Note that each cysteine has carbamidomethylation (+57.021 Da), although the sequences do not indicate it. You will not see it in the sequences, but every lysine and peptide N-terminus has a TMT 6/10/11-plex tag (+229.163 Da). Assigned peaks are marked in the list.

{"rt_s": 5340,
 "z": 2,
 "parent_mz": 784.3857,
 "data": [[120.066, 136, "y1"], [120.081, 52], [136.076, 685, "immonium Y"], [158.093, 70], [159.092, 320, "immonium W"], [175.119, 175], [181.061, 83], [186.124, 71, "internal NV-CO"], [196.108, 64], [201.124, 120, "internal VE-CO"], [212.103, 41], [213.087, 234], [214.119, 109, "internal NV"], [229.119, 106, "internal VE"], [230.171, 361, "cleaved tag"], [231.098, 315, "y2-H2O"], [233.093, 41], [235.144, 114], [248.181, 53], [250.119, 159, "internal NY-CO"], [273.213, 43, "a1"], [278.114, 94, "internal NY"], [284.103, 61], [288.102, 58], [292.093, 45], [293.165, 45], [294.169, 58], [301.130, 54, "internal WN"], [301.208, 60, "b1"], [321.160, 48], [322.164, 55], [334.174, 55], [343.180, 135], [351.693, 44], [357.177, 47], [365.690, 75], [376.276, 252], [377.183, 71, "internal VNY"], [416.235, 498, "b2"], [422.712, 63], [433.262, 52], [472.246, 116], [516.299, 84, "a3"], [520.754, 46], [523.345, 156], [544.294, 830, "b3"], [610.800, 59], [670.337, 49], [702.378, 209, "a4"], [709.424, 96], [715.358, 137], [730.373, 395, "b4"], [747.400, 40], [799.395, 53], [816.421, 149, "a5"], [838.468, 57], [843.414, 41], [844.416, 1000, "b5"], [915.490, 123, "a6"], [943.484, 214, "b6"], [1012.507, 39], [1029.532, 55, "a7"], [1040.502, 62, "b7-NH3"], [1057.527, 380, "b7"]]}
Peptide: ADQWNVNYVET (confidence 99%)
Precursor error: +3.3 ppm
Intensity explained: 70%
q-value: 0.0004
Source protein: Ras-related protein Ral-A (Rala, P63321)
Residues: 146-156
Organism: Mus musculus
Residues the ladder does not order: Y8-E10

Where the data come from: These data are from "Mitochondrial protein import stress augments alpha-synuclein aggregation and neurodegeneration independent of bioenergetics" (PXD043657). Material from Mus musculus was analysed. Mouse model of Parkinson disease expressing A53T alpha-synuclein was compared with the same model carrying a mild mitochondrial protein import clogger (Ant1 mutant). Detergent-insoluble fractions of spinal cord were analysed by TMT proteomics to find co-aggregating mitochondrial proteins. The sample: material: spinal cord, Triton X-100 insoluble fraction; extract: 0.5% Triton X-100 insoluble fraction. Protease used: trypsin. Note that the instrument was Orbitrap Fusion Lumos.